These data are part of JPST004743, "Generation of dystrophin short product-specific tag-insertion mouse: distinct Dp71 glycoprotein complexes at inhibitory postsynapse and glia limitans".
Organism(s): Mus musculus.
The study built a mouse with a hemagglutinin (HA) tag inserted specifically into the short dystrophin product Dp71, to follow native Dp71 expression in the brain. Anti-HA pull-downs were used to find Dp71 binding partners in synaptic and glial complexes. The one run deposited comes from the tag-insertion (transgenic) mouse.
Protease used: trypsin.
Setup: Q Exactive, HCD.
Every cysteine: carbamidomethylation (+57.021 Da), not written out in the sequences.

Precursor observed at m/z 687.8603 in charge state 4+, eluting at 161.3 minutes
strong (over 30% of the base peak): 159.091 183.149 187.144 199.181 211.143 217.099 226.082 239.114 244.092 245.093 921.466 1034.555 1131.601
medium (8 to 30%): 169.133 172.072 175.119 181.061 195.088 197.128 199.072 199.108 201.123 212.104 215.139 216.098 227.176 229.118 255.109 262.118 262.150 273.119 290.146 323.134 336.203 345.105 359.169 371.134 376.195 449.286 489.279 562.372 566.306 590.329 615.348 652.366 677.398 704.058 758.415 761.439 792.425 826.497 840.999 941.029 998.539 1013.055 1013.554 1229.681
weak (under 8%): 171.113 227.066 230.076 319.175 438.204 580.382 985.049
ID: NFNGNTLDNDIMLIKLSSPATLNSR
Reliability: strong, 90%
Mods: none
Chemical formula: C117H194N34O40S
Theoretical neutral mass: 2747.3912 Da
Error: +7.6 ppm
Backbone bonds with an ion: 7 of 24
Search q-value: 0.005
Protein: Trypsin (P00761)
Position in protein: 83-107
Protein's organism: Sus scrofa
Matched peaks:
m/z 175.119: y1
m/z 262.150: y2
m/z 376.195: y3
m/z 489.279: y4
m/z 590.329: y5
m/z 758.415: y7
m/z 262.118: b2
m/z 359.169: y3-NH3
m/z 245.093: b2-NH3